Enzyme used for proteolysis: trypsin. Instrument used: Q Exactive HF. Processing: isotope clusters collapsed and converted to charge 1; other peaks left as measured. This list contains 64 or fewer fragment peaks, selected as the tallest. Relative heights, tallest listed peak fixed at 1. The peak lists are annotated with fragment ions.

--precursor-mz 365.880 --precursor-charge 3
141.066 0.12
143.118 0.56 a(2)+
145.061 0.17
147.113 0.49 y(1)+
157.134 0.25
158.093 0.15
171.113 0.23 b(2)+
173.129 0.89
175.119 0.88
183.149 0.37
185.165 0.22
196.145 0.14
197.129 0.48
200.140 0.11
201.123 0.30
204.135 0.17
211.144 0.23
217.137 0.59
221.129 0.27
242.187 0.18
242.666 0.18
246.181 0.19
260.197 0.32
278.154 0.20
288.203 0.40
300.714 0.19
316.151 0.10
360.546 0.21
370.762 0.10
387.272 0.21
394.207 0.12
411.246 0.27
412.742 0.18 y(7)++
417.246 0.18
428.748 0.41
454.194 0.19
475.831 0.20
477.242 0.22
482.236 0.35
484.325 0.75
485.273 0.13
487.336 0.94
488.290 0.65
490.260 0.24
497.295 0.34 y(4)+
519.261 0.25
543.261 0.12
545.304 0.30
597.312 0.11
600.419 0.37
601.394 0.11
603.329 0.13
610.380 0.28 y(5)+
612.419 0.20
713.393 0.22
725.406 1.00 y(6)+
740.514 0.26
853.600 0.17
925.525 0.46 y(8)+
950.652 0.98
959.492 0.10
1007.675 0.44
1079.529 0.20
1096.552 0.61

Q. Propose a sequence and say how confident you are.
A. AVTVDLGHRK (confident, 99%)

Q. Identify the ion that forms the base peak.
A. Peak at m/z 725.406, assigned y(6)+: the last 6 residues (DLGHRK), charge 1+.

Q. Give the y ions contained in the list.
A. y1, y4, y5, y6, y7 and y8.